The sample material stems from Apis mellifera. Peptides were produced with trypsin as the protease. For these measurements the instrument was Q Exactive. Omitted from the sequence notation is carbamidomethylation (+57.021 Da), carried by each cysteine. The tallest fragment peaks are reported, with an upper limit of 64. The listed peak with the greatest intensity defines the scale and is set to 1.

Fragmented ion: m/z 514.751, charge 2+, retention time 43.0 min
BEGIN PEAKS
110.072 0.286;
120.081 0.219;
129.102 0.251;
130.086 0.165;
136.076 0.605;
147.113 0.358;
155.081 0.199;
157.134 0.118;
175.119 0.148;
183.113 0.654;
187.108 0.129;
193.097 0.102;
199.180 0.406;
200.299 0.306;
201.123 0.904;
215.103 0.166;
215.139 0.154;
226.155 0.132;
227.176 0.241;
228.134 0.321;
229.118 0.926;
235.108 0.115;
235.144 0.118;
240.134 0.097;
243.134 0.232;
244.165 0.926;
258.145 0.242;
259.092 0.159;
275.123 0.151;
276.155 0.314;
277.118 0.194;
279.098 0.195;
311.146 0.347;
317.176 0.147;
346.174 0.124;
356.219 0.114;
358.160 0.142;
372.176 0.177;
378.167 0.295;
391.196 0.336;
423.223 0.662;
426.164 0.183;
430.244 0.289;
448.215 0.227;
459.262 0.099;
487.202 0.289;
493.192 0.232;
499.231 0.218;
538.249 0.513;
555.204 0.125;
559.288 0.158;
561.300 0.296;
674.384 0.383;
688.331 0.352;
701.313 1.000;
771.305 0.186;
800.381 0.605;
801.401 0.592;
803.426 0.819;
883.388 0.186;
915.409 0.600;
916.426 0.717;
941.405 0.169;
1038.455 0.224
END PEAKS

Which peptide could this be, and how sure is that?
1. LDVYDFEK - almost certain

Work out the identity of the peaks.
701.313 is y5, 229.118 is b2, 201.123 is a2, 423.223 is y3, 136.076 is imm. Y, 800.381 is y6, 915.409 is y7, 538.249 is y4, 147.113 is y1, 276.155 is y2, 378.167 is internal DVY, 129.102 is y1-H2O, 258.145 is y2-H2O, 493.192 is internal DVYD, 120.081 is imm. F, 426.164 is internal YDF, 130.086 is y1-NH3, 555.204 is internal YDFE

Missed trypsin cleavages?
None.

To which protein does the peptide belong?
Hypoxia up-regulated protein 1 (LOC551763, A0A7M7R7W3), residues 680 to 687.

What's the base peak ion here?
m/z 701.313 is assigned as y5, that is, the last 5 residues (YDFEK), charge 1+.